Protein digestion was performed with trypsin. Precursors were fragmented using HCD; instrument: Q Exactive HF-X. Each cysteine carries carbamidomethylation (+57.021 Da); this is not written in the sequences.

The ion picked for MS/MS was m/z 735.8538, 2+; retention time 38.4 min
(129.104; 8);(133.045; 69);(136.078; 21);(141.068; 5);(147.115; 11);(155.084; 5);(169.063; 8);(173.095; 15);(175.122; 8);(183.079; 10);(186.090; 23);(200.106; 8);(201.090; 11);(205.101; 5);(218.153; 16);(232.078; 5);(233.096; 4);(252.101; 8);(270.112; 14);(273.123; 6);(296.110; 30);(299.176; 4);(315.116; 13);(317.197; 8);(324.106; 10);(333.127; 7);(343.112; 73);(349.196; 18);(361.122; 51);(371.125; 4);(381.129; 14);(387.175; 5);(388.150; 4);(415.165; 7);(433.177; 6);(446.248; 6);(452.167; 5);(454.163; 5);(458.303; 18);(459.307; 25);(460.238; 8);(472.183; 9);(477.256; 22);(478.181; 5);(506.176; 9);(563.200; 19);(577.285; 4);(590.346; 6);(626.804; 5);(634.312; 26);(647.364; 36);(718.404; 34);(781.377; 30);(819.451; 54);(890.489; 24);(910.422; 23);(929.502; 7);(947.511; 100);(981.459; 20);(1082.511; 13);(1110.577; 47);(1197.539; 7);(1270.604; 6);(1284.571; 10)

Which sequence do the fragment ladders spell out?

Neutral precursor mass: 1469.693 Da, from m/z 735.8538 at charge 2+.

y series (read from the C-terminus; start 19.018, water plus a proton):
y1 147.115: +128.097 = K
y2 218.153: +71.038 = A
y3 349.196: +131.043 = M
y4 477.256: +128.060 = Q
y5 590.346: +113.090 = L/I
y6 647.364: +57.018 = G
y7 718.404: +71.040 = A
y8 819.451: +101.047 = T
y9 890.489: +71.038 = A
y10 947.511: +57.022 = G
y11 1110.577: +163.066 = Y
y12 1270.604: +160.027 = C(+57.02)
The whole peptide (MH+) lies 200.10 above the last y ion, matching a gap, perhaps A + E, or L/I + S, or T + V

b ladder from the N-terminus, baseline proton = 1.007:
b2 201.090: +200.083 = a gap, perhaps A + E
b3 361.122: +160.032 = C(+57.02)

Combined: [200.083]CYGATAGLQMAK. These steps give only the mass of each gap. I and L are not distinguished.

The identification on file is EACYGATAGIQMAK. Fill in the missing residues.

200.083: EA, 200.080 by calculation
The whole peptide comes to 1469.664 Da, against 1469.693 measured.

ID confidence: confident, 99%
What each peak is:
mz,ion
947.51,y10
343.11,b3-H2O
133.05,imm C(cam)
819.45,y8
361.12,b3
1110.58,y11
647.36,y6
718.40,y7
296.11,int CY-CO
890.49,y9
477.26,y4
136.08,imm Y
563.20,b5-H2O
349.20,y3
218.15,y2
173.10,a2
381.13,int CYG
201.09,b2
147.12,y1
324.11,int CY
183.08,b2-H2O
506.18,b4-H2O
129.10,y1-H2O
333.13,a3
929.50,y10-H2O
1270.60,y12
590.35,y5
452.17,int ACYG
232.08,int AC
626.80,y12-H2O++
299.18,int GIQ
Looks chimeric with: ANSDTAEFGMEAAR, 2+, precursor 735.33. Ions: y1 175.12, b2 186.09, b3 273.12, y3 317.20, b4 388.15, y5 577.29, y7 781.38, y8 910.42, y9 981.46, y10 1082.51, y11 1197.54, y12 1284.57